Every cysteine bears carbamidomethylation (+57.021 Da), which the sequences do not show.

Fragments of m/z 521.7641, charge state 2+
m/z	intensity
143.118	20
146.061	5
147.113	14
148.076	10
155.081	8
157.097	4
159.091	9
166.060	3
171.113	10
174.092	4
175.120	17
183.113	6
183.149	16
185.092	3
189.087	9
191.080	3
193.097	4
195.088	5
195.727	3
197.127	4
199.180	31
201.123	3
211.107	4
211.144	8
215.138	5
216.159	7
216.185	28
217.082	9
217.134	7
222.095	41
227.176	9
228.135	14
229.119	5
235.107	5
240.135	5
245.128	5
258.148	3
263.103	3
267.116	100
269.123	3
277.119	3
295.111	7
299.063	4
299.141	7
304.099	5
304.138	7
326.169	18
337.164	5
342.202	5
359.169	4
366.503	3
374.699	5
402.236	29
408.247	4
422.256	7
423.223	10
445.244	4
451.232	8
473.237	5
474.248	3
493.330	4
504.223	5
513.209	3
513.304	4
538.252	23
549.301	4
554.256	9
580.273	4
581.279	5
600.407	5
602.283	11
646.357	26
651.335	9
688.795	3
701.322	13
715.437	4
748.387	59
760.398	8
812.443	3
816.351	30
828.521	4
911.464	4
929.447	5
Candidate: LLDFSYER (0.90)
Modifications: none; Formula: C48H71N11O15; Organism: Bos taurus; Measured neutral mass: 1041.514 Da
Ions assigned: y1 (175.120), a2 (199.180), b2 (227.176), b3 (342.202), y4 (554.256), y5 (701.322), y6 (816.351)
Another precursor seems to contribute: MYPIDFEK/2 at m/z 521.75, with y1 (147.113), b2 (295.111), y3 (423.223), y4 (538.252), y5 (651.335), y6 (748.387)

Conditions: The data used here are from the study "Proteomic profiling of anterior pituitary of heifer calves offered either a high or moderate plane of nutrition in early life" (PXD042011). Sample from Bos taurus. Experimental condition: material: anterior pituitary; time: 21 weeks of age. Protein digestion was performed with trypsin. Setup: Q Exactive HF, HCD.